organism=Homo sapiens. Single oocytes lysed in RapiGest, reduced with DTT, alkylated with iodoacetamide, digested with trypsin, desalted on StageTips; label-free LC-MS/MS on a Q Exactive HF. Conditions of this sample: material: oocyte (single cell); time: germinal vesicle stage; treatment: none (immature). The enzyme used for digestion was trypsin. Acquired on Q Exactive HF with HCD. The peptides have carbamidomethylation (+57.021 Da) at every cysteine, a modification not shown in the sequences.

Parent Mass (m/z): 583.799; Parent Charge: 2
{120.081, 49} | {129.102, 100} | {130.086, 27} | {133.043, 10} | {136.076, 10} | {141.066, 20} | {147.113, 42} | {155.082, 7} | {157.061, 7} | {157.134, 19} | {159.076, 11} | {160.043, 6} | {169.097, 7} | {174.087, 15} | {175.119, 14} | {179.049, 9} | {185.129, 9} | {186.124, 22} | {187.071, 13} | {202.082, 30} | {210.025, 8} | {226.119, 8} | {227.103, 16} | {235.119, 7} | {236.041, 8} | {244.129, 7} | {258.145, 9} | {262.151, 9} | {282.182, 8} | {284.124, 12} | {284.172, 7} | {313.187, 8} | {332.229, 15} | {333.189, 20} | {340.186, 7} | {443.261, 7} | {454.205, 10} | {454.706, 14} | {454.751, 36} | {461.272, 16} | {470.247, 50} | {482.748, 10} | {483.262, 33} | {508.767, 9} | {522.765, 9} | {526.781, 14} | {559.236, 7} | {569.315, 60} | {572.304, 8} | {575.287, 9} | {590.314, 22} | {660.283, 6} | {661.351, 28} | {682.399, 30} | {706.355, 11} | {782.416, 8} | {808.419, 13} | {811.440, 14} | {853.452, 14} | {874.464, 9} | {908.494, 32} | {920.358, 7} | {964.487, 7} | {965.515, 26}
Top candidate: NSGPEIVHASR
ID confidence: very high, 99%
Modifications: none
Calculated mass: 1165.5840 Da
Protein: Poly(A)-specific ribonuclease PNLDC1 (PNLDC1, Q8NA58)
Protein positions: 328-338
Precursor neutral mass: 1165.583 Da
Order not shown by the fragments: none
Assignments:
569.315 → y5
470.247 → y4
454.751 → y8++
483.262 → y9++
908.494 → y8
202.082 → b2
682.399 → y6
965.515 → y9
333.189 → y3
174.087 → a2
526.781 → y10++
175.119 → y1
811.440 → y7
284.124 → int(GPE)
575.287 → p-NH3++
262.151 → y2
340.186 → int(PEI)